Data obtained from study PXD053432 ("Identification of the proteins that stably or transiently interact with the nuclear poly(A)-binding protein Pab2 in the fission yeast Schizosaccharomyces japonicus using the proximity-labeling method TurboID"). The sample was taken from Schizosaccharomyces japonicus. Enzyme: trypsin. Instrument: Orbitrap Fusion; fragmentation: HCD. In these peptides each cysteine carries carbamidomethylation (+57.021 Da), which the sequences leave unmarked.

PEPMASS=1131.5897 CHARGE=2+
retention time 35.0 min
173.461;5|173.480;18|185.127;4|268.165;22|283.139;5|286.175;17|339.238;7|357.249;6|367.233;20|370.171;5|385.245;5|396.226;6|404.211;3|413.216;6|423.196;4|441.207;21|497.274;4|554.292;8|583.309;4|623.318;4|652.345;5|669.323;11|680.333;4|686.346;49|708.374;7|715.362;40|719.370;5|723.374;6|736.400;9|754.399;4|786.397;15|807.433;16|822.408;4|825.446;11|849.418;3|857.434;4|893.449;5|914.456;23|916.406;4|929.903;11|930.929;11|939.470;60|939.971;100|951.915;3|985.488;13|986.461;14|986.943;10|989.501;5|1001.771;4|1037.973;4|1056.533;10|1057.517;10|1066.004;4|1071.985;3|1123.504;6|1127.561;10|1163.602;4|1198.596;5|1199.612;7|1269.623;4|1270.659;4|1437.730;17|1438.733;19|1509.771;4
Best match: LATVPSGGAAPAAAAAAGAAPAAEEAK (secure)
PTMs: none | Elemental formula: C97H160N28O34 | Precursor mass error: -0.1 ppm | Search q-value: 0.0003 | Protein's organism: Schizosaccharomyces japonicus
Assignments: 715.362: y7 | 786.397: y8 | 857.434: y9 | 914.456: y10 | 985.488: y11 | 1056.533: y12 | 1127.561: y13 | 1198.596: y14 | 1437.730: y17 | 719.370: y17++ | 939.470: y23++ | 185.127: b2 | 286.175: b3 | 385.245: b4 | 754.399: b9 | 825.446: b10 | 268.165: b3-H2O | 367.233: b4-H2O | 736.400: b9-H2O | 807.433: b10-H2O | 357.249: a4 | 370.171: internal PSGGA | 441.207: internal PSGGAA | 939.971: y23++ isotope | 1438.733: y17 isotope